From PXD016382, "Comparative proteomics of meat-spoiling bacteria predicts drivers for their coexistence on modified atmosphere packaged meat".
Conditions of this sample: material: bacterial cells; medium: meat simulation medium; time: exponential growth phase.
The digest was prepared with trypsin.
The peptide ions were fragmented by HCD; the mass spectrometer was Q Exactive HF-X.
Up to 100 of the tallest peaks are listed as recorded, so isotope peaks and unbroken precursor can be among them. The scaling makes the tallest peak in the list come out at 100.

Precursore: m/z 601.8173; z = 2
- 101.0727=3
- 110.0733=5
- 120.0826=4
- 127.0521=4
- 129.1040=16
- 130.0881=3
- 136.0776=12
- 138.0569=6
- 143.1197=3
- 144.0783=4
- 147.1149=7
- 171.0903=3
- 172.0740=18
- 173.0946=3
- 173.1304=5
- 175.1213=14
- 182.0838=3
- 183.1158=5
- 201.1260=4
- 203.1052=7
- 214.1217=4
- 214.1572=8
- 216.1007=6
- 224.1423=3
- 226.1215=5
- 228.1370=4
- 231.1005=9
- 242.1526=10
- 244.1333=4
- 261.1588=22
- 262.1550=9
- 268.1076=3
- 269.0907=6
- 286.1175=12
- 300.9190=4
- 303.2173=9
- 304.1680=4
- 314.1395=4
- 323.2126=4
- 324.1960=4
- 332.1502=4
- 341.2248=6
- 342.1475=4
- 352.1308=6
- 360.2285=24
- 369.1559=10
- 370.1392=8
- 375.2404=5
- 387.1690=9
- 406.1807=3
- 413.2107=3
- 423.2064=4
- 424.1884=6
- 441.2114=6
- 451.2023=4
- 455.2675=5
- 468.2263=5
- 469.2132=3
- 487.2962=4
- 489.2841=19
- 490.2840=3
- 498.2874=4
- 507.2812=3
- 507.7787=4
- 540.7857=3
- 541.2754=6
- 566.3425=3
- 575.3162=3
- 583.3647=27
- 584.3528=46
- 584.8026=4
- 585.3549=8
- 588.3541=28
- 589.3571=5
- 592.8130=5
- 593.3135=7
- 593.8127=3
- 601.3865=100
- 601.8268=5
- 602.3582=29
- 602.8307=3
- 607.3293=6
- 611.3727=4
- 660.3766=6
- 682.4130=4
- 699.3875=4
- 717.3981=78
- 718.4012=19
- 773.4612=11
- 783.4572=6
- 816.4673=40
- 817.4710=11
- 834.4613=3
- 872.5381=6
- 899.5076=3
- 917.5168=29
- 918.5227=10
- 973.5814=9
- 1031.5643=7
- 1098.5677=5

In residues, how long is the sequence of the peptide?
11 amino acid residues.

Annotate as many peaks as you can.
mz,ion
175.1213,y1
262.1550,y2
375.2404,y3
489.2841,y4
588.3541,y5
717.3981,y6
816.4673,y7
917.5168,y8
1031.5643,y9
172.0740,b2
286.1175,b3
387.1690,b4
699.3875,y6-H2O
899.5076,y8-H2O
507.2812,y9-H2O++
268.1076,b3-H2O
269.0907,b3-NH3
369.1559,b4-H2O
370.1392,b4-NH3
468.2263,b5-H2O
469.2132,b5-NH3
144.0783,a2
592.8130,p-H2O++
173.1304,internal TV-CO
183.1158,internal TV-H2O
201.1260,internal TV
214.1217,internal VN
216.1007,internal NT
228.1370,internal NL
490.2840,y4 M+1
507.7787,y9-H2O++ M+1
589.3571,y5 M+1
718.4012,y6 M+1
817.4710,y7 M+1
918.5227,y8 M+1

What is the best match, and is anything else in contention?
NGNTVEVNLSR
Confidence in the match: 0.99

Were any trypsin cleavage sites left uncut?
No, none.

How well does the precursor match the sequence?
The calculated m/z is 601.8098, so the error is +12.4 ppm.

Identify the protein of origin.
Lipase chaperone (KII88_03015, A0AB35FYG5, Leuconostoc gelidum), residues 211 to 221; it is shared, with other genes numbering 2.

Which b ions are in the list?
b2, b3 and b4.